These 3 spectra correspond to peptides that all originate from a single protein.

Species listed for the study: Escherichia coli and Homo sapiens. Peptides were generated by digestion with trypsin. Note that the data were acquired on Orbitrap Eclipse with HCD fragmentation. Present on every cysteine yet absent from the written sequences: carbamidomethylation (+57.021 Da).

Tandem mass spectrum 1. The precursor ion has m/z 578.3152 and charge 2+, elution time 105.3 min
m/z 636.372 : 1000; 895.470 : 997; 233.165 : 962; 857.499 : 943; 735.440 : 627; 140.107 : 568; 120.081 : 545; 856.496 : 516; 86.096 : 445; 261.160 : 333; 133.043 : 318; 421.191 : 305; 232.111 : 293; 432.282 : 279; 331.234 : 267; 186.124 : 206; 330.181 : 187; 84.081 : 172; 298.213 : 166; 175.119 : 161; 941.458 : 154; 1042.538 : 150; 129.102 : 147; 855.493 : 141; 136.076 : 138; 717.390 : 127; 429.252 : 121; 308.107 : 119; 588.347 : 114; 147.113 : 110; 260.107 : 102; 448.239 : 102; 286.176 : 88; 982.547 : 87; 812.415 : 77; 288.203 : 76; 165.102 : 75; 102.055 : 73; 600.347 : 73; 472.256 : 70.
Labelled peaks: 147.113 = y1 +K, 331.234 = y2 +K[+56.0262], 432.282 = y3 +T, 636.372 = y5 +GF, 735.440 = y6 +V, 895.470 = y7 +C, 448.239 = y7²⁺, 1042.538 = y8 +F, 261.160 = b2 +LF, 421.191 = b3 +C, 129.102 = y1-H2O, 233.165 = a2, 232.111 = int. CV-CO, 260.107 = int. CV, 286.176 = int. TK[+56.0262], 308.107 = int. FC, 84.081 = Imm-K-NH3, 86.096 = Imm-L/I, 120.081 = Imm-F, 133.043 = Imm-C(cam)
Call: LFCVGFTK[+56.0262]K 0.90

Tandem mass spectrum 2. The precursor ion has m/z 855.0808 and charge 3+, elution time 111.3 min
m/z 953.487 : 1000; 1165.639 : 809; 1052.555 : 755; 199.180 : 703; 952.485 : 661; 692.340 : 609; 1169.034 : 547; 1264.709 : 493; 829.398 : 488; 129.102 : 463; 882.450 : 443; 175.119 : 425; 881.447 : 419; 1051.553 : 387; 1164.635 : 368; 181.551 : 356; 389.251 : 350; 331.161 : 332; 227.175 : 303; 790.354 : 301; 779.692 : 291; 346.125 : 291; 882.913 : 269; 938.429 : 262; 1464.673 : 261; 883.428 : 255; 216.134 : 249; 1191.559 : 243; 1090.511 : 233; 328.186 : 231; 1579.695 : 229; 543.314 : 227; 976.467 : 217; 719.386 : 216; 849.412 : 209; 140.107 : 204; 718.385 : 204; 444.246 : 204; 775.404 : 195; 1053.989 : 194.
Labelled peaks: 175.119 = y1 +R, 389.251 = y3 +LT, 692.340 = y6 +GMD, 829.398 = y7 +H, 976.467 = y8 +F, 1090.511 = y9 +N, 1191.559 = y10 +T, 1464.673 = y12 +CL, 1579.695 = y13 +N[+0.9840], 790.354 = y13²⁺, 882.913 = y15²⁺ +GK, 1053.989 = y18²⁺ +DVQ, 1169.034 = y20²⁺ +TE, 779.692 = y20³⁺, 227.175 = b2 +LI, 938.429 = y16-NH3²⁺, 199.180 = a2, 849.412 = parent-NH3³⁺, 346.125 = int. TED
Call: LITEDVQGKN[+0.9840]CLTNFHGMDLTR 0.99

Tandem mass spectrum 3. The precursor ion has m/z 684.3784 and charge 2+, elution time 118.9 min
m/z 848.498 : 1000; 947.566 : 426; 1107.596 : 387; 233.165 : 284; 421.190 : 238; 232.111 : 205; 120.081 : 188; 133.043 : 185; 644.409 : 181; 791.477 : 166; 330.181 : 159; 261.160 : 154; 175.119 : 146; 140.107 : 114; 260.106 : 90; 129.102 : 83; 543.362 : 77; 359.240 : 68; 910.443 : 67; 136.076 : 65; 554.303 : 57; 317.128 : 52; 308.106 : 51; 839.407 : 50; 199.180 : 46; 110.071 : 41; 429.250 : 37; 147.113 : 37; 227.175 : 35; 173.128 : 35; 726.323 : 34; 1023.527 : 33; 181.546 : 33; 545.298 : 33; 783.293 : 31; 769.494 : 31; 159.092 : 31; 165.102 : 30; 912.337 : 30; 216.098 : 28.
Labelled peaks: 175.119 = y1 +R, 359.240 = y2 +K[+56.0262], 543.362 = y3 +K[+56.0262], 644.409 = y4 +T, 791.477 = y5 +F, 848.498 = y6 +G, 947.566 = y7 +V, 1107.596 = y8 +C, 554.303 = y8²⁺, 261.160 = b2 +LF, 421.190 = b3 +C, 545.298 = y8-H2O²⁺, 233.165 = a2, 232.111 = int. CV-CO, 260.106 = int. CV, 308.106 = int. FC, 317.128 = int. CVG, 120.081 = Imm-F, 133.043 = Imm-C(cam)
Call: LFCVGFTK[+56.0262]K[+56.0262]R 0.90

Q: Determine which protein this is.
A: Small ribosomal subunit protein eS1 (RPS3A, P61247, Homo sapiens).

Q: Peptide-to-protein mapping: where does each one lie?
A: LITEDVQGKNCLTNFHGMDLTR (86-107), LFCVGFTKK (137-145), LFCVGFTKKR (137-146).

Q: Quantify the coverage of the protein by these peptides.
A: 12%, that is 32 of 264 residues.